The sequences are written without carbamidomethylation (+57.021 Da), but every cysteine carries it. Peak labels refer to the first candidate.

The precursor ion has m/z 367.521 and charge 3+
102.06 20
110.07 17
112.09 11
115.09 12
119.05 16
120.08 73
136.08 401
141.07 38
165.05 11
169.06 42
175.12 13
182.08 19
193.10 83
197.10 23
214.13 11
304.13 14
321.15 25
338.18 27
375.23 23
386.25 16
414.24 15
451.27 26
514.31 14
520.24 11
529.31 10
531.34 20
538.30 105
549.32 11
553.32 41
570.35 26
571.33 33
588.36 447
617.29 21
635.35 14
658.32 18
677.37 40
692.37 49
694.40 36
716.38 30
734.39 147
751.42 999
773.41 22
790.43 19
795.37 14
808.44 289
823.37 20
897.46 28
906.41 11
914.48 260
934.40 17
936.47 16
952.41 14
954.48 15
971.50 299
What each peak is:
- 182.08: y1 +Y
- 338.18: y2 +R
- 451.27: y3 +L
- 538.30: y4 +S
- 694.40: y5 +R
- 751.42: y6 +G
- 914.48: y7 +Y
- 971.50: y8 +G
- 321.15: y2-17
- 677.37: y5-17
- 734.39: y6-17
- 897.46: y7-17
- 954.48: y8-17
- 169.06: b2-18
- 102.06: a1
- 214.13: int. GR
- 414.24: int. GRSL
- 112.09: R-17 immonium
- 136.08: Y immonium
Rank 1: EGYGRSLRY
Chance of being right: 99%
Mods: none; Formula: C48H73N15O15; Monoisotopic mass: 1099.5411 Da; Matched intensity: 63%; Precursor neutral mass: 1099.541 Da; Residues the ladder does not order: none

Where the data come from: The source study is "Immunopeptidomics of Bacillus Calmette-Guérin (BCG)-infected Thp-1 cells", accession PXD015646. The sample: organism: Homo sapiens infected with Mycobacterium bovis BCG; strain: THP-1; material: macrophage-like cells (PMA-differentiated); treatment: infection with BCG-GFP; extract: HLA class I-bound peptides (W6/32 immunoprecipitation); fraction: pooled even HPLC fractions. Measurement was carried out with no protease digestion. Source instrument: Orbitrap Fusion Lumos.